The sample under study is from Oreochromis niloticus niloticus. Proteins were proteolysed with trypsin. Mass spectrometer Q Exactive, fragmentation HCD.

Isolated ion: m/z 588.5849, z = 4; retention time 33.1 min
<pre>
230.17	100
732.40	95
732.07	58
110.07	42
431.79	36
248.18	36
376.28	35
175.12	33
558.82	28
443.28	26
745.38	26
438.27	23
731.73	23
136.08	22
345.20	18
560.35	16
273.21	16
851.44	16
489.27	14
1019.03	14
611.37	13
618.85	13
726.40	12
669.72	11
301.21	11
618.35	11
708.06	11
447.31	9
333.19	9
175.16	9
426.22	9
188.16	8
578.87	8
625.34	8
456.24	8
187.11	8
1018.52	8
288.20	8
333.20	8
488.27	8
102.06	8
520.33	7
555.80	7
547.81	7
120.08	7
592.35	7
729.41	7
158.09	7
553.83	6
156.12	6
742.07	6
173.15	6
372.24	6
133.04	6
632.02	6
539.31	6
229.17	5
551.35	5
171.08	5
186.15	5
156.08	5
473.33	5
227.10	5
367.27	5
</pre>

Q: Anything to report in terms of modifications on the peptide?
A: Yes, it has a TMT 6/10/11-plex tag on the N-terminus, a TMT 6/10/11-plex tag on K3, a TMT 6/10/11-plex tag on K11 and a TMT 6/10/11-plex tag on K12.

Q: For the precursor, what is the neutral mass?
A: Mass (neutral) 2350.310 Da, computed as (m/z − 1.00728) × 4.

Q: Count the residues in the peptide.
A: Peptide length = 12 residues.

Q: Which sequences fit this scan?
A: [TMT6plex]-DIK[TMT6plex]GEDEEDEK[TMT6plex]K[TMT6plex], 99%

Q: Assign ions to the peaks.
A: 376.28 is y1, 367.27 is y2^2, 431.79 is y3^2, 553.83 is y5^2, 618.35 is y6^2, 632.02 is y10^3, 669.72 is y11^3, 345.20 is b1, 558.82 is b6^2, 745.38 is b9^2, 102.06 is immonium E, 230.17 is cleaved tag, 618.85 is y6^2 13C